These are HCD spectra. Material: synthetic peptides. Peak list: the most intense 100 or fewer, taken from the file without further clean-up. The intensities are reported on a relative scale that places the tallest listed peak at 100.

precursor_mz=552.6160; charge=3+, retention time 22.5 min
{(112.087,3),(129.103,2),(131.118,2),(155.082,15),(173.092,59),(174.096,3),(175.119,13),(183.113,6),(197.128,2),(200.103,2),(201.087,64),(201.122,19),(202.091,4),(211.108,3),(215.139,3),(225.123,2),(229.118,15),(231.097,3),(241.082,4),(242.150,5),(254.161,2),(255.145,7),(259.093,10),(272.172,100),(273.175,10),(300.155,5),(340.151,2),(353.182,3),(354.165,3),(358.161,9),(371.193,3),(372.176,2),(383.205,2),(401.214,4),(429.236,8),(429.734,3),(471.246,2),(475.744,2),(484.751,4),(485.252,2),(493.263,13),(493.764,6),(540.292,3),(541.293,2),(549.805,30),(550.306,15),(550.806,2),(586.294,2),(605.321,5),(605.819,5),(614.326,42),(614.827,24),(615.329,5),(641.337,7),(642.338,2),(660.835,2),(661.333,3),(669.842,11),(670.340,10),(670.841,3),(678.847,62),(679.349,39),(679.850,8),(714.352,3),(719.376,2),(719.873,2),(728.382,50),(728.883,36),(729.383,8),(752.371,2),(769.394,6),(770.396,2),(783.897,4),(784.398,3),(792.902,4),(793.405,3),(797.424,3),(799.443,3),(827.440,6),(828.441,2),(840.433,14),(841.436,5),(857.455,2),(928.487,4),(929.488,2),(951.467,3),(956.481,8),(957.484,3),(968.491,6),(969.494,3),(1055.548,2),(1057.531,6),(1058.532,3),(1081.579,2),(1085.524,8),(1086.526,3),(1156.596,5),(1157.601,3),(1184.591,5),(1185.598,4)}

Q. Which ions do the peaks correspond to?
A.
ion	m/z
y1	175.119
y2	272.172
y3	401.214
y7	857.455
y7^2+	429.236
y8^2+	493.263
y9^2+	549.805
y10^2+	614.326
y11^2+	678.847
y12^2+	728.382
y13^2+	792.902
b2	201.087
b3	300.155
y2-H2O	254.161
y2-NH3	255.145
y3-H2O	383.205
y4-NH3	540.292
y5-NH3	641.337
y6-NH3	769.394
y7-NH3	840.433
y8-NH3	968.491
y8-NH3^2+	484.751
y9-NH3	1081.579
y10-H2O^2+	605.321
y11-H2O^2+	669.842
y12-H2O^2+	719.376
y12-NH3^2+	719.873
y13-H2O^2+	783.897
a2	173.092
int QA	200.103
int EV-CO	201.122
int EV-H2O	211.108
int EV	229.118
int EE-CO	231.097
int EE-H2O	241.082
int LQ	242.150
int EE	259.093
int EVE-H2O	340.151
int ELQ-H2O	353.182
int EEL-H2O	354.165
int EVE	358.161
int ELQ	371.193
int EEL	372.176
int VEEL	471.246
Imm-R-NH3	112.087
a2 M+1	174.096
b2 M+1	202.091
y2 M+1	273.175
y7^2+ M+1	429.734
y8-NH3^2+ M+1	485.252
y8^2+ M+1	493.764
y4-NH3 M+1	541.293
y9^2+ M+1	550.306
y9^2+ M+2	550.806
y10-H2O^2+ M+1	605.819
y10^2+ M+1	614.827
y10^2+ M+2	615.329
y5-NH3 M+1	642.338
y11-H2O^2+ M+1	670.340
y11-H2O^2+ M+2	670.841
y11^2+ M+1	679.349
y11^2+ M+2	679.850
y12^2+ M+1	728.883
y12^2+ M+2	729.383
y6-NH3 M+1	770.396
y13-H2O^2+ M+1	784.398
y13^2+ M+1	793.405
y7-NH3 M+1	841.436
y8-NH3 M+1	969.494

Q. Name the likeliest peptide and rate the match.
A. AEVEELQAQTREPR
Reliability: almost certain

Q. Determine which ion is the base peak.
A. m/z 272.172 = y2; the last 2 residues (PR), charge 1+.

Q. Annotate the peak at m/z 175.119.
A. m/z 175.119: y1, the last residue (R), charge 1+.

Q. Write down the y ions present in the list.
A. y1, y2, y3, y7, y8, y9, y10, y11, y12 and y13.

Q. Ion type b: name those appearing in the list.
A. b2 and b3.